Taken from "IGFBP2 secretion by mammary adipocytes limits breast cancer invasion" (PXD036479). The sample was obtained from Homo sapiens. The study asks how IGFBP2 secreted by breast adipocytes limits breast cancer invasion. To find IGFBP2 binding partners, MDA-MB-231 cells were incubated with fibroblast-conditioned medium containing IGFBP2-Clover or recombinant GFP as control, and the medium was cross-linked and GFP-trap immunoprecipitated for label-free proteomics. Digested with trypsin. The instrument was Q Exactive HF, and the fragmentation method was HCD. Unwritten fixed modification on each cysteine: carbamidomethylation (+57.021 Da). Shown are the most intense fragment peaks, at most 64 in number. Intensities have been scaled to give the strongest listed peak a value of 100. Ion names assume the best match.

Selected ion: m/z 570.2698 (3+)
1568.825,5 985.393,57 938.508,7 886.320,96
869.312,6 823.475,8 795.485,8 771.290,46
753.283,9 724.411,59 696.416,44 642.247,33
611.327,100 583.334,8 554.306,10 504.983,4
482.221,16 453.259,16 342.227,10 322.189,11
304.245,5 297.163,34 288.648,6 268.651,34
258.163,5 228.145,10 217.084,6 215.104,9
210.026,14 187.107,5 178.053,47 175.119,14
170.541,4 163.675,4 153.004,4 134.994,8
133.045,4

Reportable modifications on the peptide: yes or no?
No.

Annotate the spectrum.
y1 +R = 175.119, y2 +F = 322.189, y3 +C = 482.221, y4 +C = 642.247, y5 +E = 771.290, y6 +D = 886.320, y7 +V = 985.393, b2 +RA = 228.145, b4 +PQ = 453.259, b5 +T = 554.306, b6 +G = 611.327, b7 +I = 724.411, b8 +V = 823.475, b9 +D = 938.508, y5-H2O = 753.283, b5-H2O^2 = 268.651, b6-H2O^2 = 297.163, a6 = 583.334, a7 = 696.416, a8 = 795.485, internal VD-CO = 187.107, internal VD = 215.104, C(cam) immonium = 133.045

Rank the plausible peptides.
#1 RAPQTGIVDECCFR [very high]

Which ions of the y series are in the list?
y1, y2, y3, y4, y5, y6 and y7.

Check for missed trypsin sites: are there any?
1 (after R1).

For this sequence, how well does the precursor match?
+3.2 ppm, based on a calculated m/z of 570.2680.